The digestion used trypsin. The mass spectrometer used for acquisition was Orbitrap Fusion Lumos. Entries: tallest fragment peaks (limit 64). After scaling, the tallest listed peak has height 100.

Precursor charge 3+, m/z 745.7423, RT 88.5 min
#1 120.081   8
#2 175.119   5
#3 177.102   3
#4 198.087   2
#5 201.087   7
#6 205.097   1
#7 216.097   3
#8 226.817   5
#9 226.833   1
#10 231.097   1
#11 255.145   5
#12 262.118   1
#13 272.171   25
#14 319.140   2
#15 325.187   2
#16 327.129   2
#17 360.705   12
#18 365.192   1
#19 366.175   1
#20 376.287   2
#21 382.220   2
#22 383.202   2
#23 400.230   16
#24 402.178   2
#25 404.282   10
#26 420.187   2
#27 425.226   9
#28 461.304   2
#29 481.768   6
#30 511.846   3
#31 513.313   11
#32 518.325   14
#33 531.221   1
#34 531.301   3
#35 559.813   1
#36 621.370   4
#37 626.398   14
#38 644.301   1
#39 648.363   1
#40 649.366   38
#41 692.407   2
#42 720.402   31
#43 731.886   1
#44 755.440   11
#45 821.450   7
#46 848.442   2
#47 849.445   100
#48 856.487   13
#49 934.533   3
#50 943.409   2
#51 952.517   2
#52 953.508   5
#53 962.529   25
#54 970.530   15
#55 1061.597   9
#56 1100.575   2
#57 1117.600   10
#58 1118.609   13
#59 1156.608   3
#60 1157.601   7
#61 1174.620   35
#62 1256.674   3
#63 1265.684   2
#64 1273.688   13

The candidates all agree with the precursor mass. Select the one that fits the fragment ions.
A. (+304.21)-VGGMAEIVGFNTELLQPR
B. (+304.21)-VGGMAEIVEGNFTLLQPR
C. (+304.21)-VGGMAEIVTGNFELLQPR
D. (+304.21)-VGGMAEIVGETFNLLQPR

The answer is A.

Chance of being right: 99%
Marked peaks: 849.445 b6, 649.366 b4, 1174.620 y10, 720.402 b5, 272.171 y2, 962.529 b7, 400.230 y3, 970.530 y8, 626.398 y5, 518.325 b3, 1118.609 b9, 856.487 y7, 1273.688 y11, 513.313 y4, 755.440 y6, 1117.600 y9, 404.282 b1, 1061.597 b8, 120.081 Imm-F, 201.087 int(AE), 821.450 a6, 1157.601 y10-NH3, 175.119 y1, 953.508 y8-NH3, 255.145 y2-NH3, 621.370 a4, 216.097 int(NT), 177.102 int(GF-CO), 934.533 a7, 1156.608 y10-H2O, 461.304 b2, 383.202 y3-NH3, 692.407 a5, 376.287 a1, 952.517 y8-H2O, 1265.684 b10, 1100.575 y9-NH3, 382.220 y3-H2O, 420.187 int(GFNT), 198.087 int(NT-H2O), 319.140 int(GFN), 262.118 int(FN), 231.097 int(TE), 205.097 int(GF)